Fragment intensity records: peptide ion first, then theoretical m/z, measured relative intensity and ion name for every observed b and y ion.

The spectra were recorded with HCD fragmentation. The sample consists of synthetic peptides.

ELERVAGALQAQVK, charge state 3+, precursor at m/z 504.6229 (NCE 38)
147.113; 396 = y1,
223.142; 9 = y4^2,
243.134; 47 = b2,
246.181; 495 = y2,
287.171; 7 = y5^2,
343.713; 42 = y6^2,
374.240; 203 = y3,
378.206; 16 = b7^2,
413.725; 20 = b8^2,
445.277; 1000 = y4,
528.278; 130 = b4,
570.846; 48 = y11^2,
573.336; 703 = y5,
627.346; 76 = b5,
635.367; 180 = y12^2,
686.420; 284 = y6,
691.909; 43 = y13^2,
698.383; 80 = b6,
755.405; 250 = b7,
757.457; 58 = y7,
814.478; 175 = y8,
826.442; 449 = b8,
885.515; 35 = y9,
939.526; 75 = b9,
984.584; 5 = y10,
1067.584; 10 = b10,
1138.621; 10 = b11

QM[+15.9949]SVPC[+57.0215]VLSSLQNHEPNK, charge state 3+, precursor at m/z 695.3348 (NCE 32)
147.113; 94 = y1,
261.156; 37 = y2,
276.101; 79 = b2,
358.208; 451 = y3,
462.202; 84 = b4,
487.251; 89 = y4,
490.251; 24 = y8^2,
577.283; 115 = y10^2,
624.310; 95 = y5,
633.826; 130 = y11^2,
683.360; 100 = y12^2,
719.285; 76 = b6,
738.353; 139 = y6,
763.375; 137 = y13^2,
811.901; 1000 = y14^2,
818.354; 77 = b7,
861.436; 36 = y15^2,
866.411; 139 = y7,
979.496; 134 = y8,
1066.528; 173 = y9,
1153.560; 417 = y10,
1266.644; 205 = y11,
1365.712; 78 = y12

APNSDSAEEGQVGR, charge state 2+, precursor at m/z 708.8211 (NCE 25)
169.097; 107 = b2,
232.140; 156 = y2,
283.140; 64 = b3,
331.209; 86 = y3,
370.172; 84 = b4,
459.267; 33 = y4,
485.199; 200 = b5,
516.289; 205 = y5,
567.755; 6 = y11^2,
572.231; 75 = b6,
624.776; 87 = y12^2,
643.268; 65 = b7,
645.331; 185 = y6,
673.303; 1000 = y13^2,
772.311; 76 = b8,
774.374; 231 = y7,
845.411; 201 = y8,
901.353; 73 = b9,
932.443; 338 = y9,
958.375; 13 = b10,
1047.470; 217 = y10,
1086.433; 36 = b11,
1134.502; 240 = y11,
1185.502; 52 = b12,
1242.523; 18 = b13,
1248.545; 275 = y12,
1345.598; 6 = y13

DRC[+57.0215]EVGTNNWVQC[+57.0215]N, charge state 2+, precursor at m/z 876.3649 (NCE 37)
133.061; 464 = y1,
272.135; 118 = b2,
293.091; 1000 = y2,
421.150; 177 = y3,
523.720; 84 = b9^2,
561.209; 630 = b4,
660.277; 415 = b5,
717.298; 171 = b6,
818.346; 98 = b7,
932.389; 303 = b8,
1046.432; 811 = b9,
1232.511; 221 = b10,
1331.580; 138 = b11

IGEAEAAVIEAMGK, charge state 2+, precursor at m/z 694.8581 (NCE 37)
147.113; 138 = y1,
171.113; 1000 = b2,
204.134; 648 = y2,
300.155; 650 = b3,
335.175; 634 = y3,
371.193; 483 = b4,
406.212; 885 = y4,
500.235; 77 = b5,
535.254; 715 = y5,
571.272; 148 = b6,
642.309; 97 = b7,
648.339; 789 = y6,
741.378; 65 = b8,
747.407; 469 = y7,
818.444; 525 = y8,
889.481; 541 = y9,
1018.524; 258 = y10,
1089.561; 215 = y11,
1218.604; 26 = y12,
1275.625; 170 = y13